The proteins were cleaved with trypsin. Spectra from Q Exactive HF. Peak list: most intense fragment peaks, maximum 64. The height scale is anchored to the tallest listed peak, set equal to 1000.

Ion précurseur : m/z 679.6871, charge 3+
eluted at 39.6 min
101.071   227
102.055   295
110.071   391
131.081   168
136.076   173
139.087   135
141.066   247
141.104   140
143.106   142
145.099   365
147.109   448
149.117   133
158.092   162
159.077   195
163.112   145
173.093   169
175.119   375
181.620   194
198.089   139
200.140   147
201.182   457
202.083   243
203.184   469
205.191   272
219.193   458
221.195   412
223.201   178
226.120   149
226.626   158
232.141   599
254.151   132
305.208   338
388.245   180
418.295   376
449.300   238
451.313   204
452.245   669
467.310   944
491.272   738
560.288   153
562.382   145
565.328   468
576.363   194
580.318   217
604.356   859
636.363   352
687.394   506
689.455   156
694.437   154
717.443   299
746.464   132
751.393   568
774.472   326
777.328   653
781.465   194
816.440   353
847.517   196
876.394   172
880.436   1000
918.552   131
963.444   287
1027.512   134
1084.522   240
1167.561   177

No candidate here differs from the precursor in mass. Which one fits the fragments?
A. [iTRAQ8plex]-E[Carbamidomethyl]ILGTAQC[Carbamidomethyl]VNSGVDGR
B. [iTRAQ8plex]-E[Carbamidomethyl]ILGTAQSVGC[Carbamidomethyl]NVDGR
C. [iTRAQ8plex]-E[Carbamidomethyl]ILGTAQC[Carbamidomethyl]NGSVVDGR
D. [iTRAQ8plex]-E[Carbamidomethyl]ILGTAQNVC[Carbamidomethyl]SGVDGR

[iTRAQ8plex]-E[Carbamidomethyl]ILGTAQSVGC[Carbamidomethyl]NVDGR, option B. Matches among the b and y ions: 7 for A, 10 for B, 7 for C and 7 for D.

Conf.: 90%
Interpreted peaks: 175.119 is y_1, 232.141 is y_2, 560.288 is y_5, 777.328 is y_7, 876.394 is y_8, 963.444 is y_9, 491.272 is b_1, 604.356 is b_2, 717.443 is b_3, 774.472 is b_4, 158.092 is y_1-NH3, 576.363 is a_2, 689.455 is a_3, 101.071 is Q immonium